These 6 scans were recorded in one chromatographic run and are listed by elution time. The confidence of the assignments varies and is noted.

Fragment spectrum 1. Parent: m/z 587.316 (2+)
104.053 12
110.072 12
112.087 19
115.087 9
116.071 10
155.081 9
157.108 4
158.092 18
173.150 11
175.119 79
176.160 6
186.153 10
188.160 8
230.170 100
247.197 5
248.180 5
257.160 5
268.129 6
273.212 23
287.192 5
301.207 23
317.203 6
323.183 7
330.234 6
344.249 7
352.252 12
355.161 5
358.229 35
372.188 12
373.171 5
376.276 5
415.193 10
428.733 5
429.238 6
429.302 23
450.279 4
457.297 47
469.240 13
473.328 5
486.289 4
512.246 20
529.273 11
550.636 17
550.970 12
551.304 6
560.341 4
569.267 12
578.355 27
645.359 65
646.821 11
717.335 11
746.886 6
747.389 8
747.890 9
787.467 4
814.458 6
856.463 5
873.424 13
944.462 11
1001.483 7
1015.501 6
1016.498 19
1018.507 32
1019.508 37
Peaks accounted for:
175.119	y1 +R
529.273	y5
717.335	y7 +MG
873.424	y9 +GV
301.207	b1 +(tmt)-A
358.229	b2 +G
457.297	b3 +V
645.359	b5 +MG
157.108	y1-H2O
158.092	y1-NH3
415.193	y4-NH3
512.246	y5-NH3
569.267	y6-NH3
273.212	a1
330.234	a2
429.302	a3
155.081	int(GP)
268.129	int(GPP(ox))
355.161	int(PP(ox)GS)
104.053	immonium M
112.087	immonium R-NH3
230.170	tag ion
Best candidate: (tmt)-AGVMGPP(ox)GSR (confidence 0.60)

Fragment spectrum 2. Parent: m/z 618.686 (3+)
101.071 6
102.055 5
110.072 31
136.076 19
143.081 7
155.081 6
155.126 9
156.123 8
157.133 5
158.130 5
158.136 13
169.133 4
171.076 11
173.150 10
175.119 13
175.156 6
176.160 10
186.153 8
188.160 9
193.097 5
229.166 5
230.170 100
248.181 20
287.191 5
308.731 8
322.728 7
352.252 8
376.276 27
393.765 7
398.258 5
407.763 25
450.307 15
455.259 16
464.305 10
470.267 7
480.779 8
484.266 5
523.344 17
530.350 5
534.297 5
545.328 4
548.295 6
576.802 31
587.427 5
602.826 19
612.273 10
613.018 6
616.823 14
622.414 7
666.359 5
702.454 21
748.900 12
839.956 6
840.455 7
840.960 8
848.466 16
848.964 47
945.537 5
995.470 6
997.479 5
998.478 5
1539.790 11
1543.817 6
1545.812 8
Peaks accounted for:
376.276	y1 +K(tmt)
523.344	y2 +F
622.414	y3 +V
576.802	y7++
587.427	b1 +(tmt)-K(tmt)
702.454	b2 +D
484.266	b4++ +NE(na)
548.295	b5++ +Q
616.823	b6++ +H
666.359	b7++ +V
101.071	immonium Q
110.072	immonium H
230.170	tag ion
Best candidate: (tmt)-K(tmt)DNEQHVFK(tmt) plus a sodium ion in place of a proton (+21.982 Da), site not determined (confidence 0.90)
Source protein: Complement factor B (CFB, P00751)

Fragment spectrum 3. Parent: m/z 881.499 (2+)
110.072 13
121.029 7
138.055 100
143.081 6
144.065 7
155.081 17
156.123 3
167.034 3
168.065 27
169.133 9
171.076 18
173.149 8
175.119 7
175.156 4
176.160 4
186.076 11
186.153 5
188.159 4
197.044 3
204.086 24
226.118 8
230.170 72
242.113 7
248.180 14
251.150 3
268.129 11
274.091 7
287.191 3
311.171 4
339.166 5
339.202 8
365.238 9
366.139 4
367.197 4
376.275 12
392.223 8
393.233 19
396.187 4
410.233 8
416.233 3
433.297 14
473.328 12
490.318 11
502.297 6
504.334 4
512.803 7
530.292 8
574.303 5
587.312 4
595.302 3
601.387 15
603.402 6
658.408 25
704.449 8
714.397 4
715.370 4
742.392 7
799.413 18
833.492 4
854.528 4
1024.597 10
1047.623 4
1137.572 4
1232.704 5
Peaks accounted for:
376.275	y1 +K(tmt)
433.297	y2 +G
490.318	y3 +G
603.402	y4 +L
704.449	y5 +T
833.492	y6 +E
1047.623	y8 +TL
1232.704	y10 +GQ
393.233	b1 +(tmt)-Y
530.292	b2 +H
587.312	b3 +G
715.370	b4 +Q
365.238	a1
502.297	a2
110.072	immonium H
230.170	tag ion
Best candidate: (tmt)-YHGQTLETLGGK(tmt) (confidence 0.99)
PTMs: a TMT 6/10/11-plex tag on the N-terminus and a TMT 6/10/11-plex tag on K12
Source protein: Transforming growth factor-beta-induced protein ig-h3 (TGFBI, Q15582)

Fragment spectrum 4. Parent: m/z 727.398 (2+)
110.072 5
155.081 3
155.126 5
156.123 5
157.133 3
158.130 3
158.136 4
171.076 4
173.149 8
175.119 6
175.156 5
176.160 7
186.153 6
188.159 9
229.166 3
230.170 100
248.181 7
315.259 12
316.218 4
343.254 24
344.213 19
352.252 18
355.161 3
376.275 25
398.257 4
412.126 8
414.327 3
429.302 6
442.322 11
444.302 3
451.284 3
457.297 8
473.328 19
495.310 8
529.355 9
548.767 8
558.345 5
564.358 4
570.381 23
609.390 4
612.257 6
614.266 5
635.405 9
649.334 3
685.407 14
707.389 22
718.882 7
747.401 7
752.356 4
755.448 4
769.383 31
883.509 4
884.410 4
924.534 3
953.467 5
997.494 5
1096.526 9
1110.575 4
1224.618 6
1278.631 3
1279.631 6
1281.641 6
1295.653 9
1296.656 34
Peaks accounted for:
376.275	y1 +K(tmt)
473.328	y2 +P
747.401	y4 +NC(cam)
884.410	y5 +D(na)
997.494	y6 +L
1110.575	y7 +I
344.213	b1 +(tmt)-N
457.297	b2 +I
570.381	b3 +L
707.389	b4 +D(na)
316.218	a1
429.302	a2
718.882	precursor-NH3++
230.170	tag ion
Best candidate: (tmt)-NILDNC(cam)PK(tmt) with a sodium ion in place of a proton (+21.982 Da) (unlocalised) (confidence 0.90)
Source protein: Thrombospondin-4 (THBS4, P35443)

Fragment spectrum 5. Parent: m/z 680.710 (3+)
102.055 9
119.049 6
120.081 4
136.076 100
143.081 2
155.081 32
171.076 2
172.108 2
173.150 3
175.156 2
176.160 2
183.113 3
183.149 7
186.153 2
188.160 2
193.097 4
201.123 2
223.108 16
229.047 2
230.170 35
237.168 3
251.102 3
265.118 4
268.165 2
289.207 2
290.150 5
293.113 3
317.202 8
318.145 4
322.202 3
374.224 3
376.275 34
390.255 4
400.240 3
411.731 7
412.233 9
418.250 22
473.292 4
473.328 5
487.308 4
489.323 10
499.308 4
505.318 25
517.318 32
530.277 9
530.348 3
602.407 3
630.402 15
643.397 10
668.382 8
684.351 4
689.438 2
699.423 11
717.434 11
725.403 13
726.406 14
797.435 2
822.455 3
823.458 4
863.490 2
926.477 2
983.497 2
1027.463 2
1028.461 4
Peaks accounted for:
376.275	y1 +K(tmt)
473.328	y2 +P
237.168	y2++
530.348	y3 +G
643.397	y4 +P(ox)
322.202	y4++
530.277	b3 +(tmt)-QGD
684.351	b5 +PG
797.435	b6 +I
926.477	b7 +E
983.497	b8 +G
102.055	immonium E
120.081	immonium F
230.170	tag ion
Best candidate: (tmt)-QGDPGIEGPIGFP(ox)GPK(tmt) (confidence 0.40)

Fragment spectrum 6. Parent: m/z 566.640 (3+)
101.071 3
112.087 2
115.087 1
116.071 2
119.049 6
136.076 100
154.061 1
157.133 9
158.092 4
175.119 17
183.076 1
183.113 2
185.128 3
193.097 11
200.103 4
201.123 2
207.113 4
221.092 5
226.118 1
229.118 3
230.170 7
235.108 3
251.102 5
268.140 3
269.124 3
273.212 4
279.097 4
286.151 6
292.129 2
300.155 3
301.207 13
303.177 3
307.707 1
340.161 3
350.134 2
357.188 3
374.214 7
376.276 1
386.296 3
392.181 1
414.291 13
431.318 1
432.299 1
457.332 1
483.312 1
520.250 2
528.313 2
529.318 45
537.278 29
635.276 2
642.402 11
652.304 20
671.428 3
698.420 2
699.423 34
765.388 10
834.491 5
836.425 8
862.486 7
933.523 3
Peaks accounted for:
175.119	y1 +R
303.177	y2 +Q
374.214	y3 +A
537.278	y4 +Y
652.304	y5 +D
765.388	y6 +L
836.425	y7 +A
301.207	b1 +(tmt)-A
414.291	b2 +L
529.318	b3 +N(deam)
642.402	b4 +L
699.423	b5 +G
862.486	b6 +Y
933.523	b7 +A
158.092	y1-NH3
286.151	y2-NH3
357.188	y3-NH3
520.250	y4-NH3
635.276	y5-NH3
273.212	a1
386.296	a2
671.428	a5
834.491	a6
157.133	int(AL-CO)
185.128	int(AL)
193.097	int(GY-CO)
200.103	int(AQ)
201.123	int(LN(deam)-CO)
207.113	int(YA-CO)
221.092	int(GY)
229.118	int(LN(deam))
235.108	int(YA)
251.102	int(DY-CO)
279.097	int(DY)
292.129	int(GYA)
300.155	int(ALD)
350.134	int(DYA)
392.181	int(LDY)
101.071	immonium Q
112.087	immonium R-NH3
136.076	immonium Y
230.170	tag ion
Best candidate: (tmt)-ALN(deam)LGYALDYAQR (confidence 0.99)
PTMs: a TMT 6/10/11-plex tag on the N-terminus and deamidation on N3
Source protein: Collagen alpha-3(VI) chain (COL6A3, P12111)

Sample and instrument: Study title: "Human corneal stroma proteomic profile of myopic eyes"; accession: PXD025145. The biological source of the sample is Homo sapiens. Cross-sectional case-control study comparing the corneal stroma proteome of eyes with low versus high myopia, using lenticules removed during small incision lenticule extraction surgery. Nine eyes per group were pooled into three mixtures per group, labelled with TMT and analysed together in one multiplex split into fractions; key proteins were validated by PRM. The sample: run type: fraction series; material: corneal stroma tissue (surgical lenticule); clinical group: myopia; tmt channels: low myopia (3 pools) and high myopia (3 pools); fraction: fraction 8. enzyme=trypsin. Run on Q Exactive, fragmented with HCD.